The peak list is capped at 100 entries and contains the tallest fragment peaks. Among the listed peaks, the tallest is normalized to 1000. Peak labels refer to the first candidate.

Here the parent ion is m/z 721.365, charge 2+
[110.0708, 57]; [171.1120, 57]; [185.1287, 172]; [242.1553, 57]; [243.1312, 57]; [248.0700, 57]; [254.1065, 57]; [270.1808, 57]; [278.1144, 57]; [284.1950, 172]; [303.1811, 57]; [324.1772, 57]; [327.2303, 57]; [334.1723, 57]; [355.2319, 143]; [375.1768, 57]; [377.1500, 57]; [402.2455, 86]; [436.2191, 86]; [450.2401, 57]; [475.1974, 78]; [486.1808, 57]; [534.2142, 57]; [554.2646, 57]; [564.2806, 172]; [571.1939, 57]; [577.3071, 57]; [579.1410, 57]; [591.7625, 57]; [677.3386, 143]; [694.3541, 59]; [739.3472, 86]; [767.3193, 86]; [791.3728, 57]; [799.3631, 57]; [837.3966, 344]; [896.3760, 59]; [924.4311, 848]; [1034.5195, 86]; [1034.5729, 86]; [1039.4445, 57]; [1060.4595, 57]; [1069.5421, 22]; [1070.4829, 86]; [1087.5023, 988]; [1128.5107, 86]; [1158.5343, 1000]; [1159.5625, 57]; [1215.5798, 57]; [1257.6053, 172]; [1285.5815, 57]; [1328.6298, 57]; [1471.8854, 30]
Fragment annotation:
171.1120: int AV
185.1287: b2
248.0700: int SC[Carbamidomethyl]
284.1950: b3
303.1811: y2
334.1723: int VAY
355.2319: b4
450.2401: y3
475.1974: int SC[Carbamidomethyl]LN
564.2806: y4
837.3966: y6
924.4311: y7
1070.4829: y8-NH3
1087.5023: y8
1158.5343: y9
1257.6053: y10
1328.6298: y11
Shortlist:
1. LAVAYSC[Carbamidomethyl]LNFQR [very strong, 99%]
Modifications: carbamidomethylation on C7

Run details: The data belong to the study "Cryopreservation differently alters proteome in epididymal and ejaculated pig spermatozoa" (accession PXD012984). The sample analysed here came from Sus scrofa domesticus. The sample: material: spermatozoa. The proteins underwent trypsin digestion. Instrument = TripleTOF 5600.